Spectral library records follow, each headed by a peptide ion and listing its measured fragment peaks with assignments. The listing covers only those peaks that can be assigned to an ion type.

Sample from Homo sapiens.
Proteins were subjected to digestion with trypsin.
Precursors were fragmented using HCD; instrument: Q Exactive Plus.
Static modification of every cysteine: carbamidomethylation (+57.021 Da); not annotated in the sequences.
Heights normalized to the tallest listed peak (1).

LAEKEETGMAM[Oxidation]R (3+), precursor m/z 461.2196
84.045;0.03(Imm-E-H2O) 84.081;0.12(Imm-K-NH3) 86.097;1.00(Imm-L/I) 102.055;0.05(Imm-E) 104.053;0.11(Imm-M)
157.133;0.25(a2) 159.076;0.02(TG internal) 173.092;0.05(AE-CO internal) 175.119;0.07(y1) 185.128;0.13(b2)
197.099;0.02(y3²⁺) 201.087;0.04(AE internal) 240.134;0.15(EK-H2O internal) 258.144;0.03(EK internal) 258.156;0.02(y2-CH4SO)
262.619;0.02(y4²⁺) 322.154;0.03(y2) 329.194;0.10(y3-CH4SO) 369.176;0.03(EKE-H2O internal) 387.184;0.03(EKE internal)
393.191;0.16(y3) 458.224;0.04(AEKE internal) 502.744;0.06(y9-CH4SO²⁺) 517.255;0.12(y5-CH4SO) 524.232;0.05(y4)
525.739;0.02(y9-H2O²⁺) 534.743;0.10(y9²⁺) 567.265;0.02(y10-CH4SO²⁺) 571.306;0.01(b5) 581.253;0.14(y5)
590.259;0.04(y10-H2O²⁺) 599.265;0.05(y10²⁺) 602.784;0.06(y11-CH4SO²⁺) 618.302;0.06(y6-CH4SO) 625.776;0.03(y11-H2O²⁺)
634.783;0.10(y11²⁺) 682.299;0.07(y6) 700.350;0.02(b6) 747.343;0.06(y7-CH4SO) 811.342;0.07(y7)
876.385;0.09(y8-CH4SO) 922.372;0.02(y8-H2O) 940.384;0.08(y8) 1068.479;0.01(y9)
Confidence in the match: firm

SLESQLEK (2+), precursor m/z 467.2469
84.045;0.14(Imm-E-H2O) 84.081;0.18(Imm-K-NH3) 86.097;0.92(Imm-L/I) 101.071;0.13(Imm-Q) 102.055;0.10(Imm-E)
129.102;0.28(y1-H2O) 130.086;0.08(y1-NH3) 147.113;0.16(y1) 173.128;1.00(a2) 201.123;0.23(b2)
215.139;0.05(LE-CO internal) 216.098;0.05(SQ internal) 243.133;0.08(LE internal) 258.144;0.08(y2-H2O) 276.154;0.06(y2)
327.129;0.05(ESQ-H2O internal) 345.139;0.04(ESQ internal) 389.239;0.07(y3) 458.247;0.04(precursor-H2O²⁺) 604.329;0.11(y5)
715.359;0.06(y6-H2O) 733.371;0.28(y6)
Confidence in the match: firm

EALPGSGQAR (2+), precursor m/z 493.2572
84.045;0.04(Imm-E-H2O) 86.097;0.68(Imm-L/I) 101.071;0.03(Imm-Q) 102.055;0.06(a1) 112.087;0.02(Imm-R-NH3)
127.087;0.03(PG-CO internal) 155.081;0.10(PG internal) 173.092;0.17(a2) 175.119;0.10(y1) 183.076;0.14(b2-H2O)
200.103;0.01(QA internal) 201.087;0.61(b2) 242.113;0.02(PGS internal) 246.156;0.01(y2) 268.165;0.03(LPG internal)
296.160;0.03(b3-H2O) 314.171;0.04(b3) 327.669;0.10(y7-H2O²⁺) 336.674;0.92(y7²⁺) 393.216;0.05(y8²⁺)
431.236;0.04(y4) 518.267;0.08(y5) 575.289;0.26(y6) 655.314;0.03(y7-NH3) 672.341;1.00(y7)
785.425;0.03(y8)
Confidence in the match: firm

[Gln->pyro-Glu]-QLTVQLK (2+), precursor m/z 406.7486
84.045;0.21(a1) 84.081;0.29(Imm-K-NH3) 86.097;1.00(Imm-L/I) 101.071;0.14(Imm-Q) 129.102;0.31(y1-H2O)
130.086;0.12(y1-NH3) 147.113;0.23(y1) 197.128;0.41(a2) 207.112;0.42(b2-H2O) 225.123;0.11(b2)
260.196;0.18(y2) 326.170;0.13(b3) 370.244;0.20(y3-H2O) 371.228;0.18(y3-NH3) 388.255;0.22(y3)
487.322;0.21(y4) 588.371;0.17(y5)
Confidence in the match: firm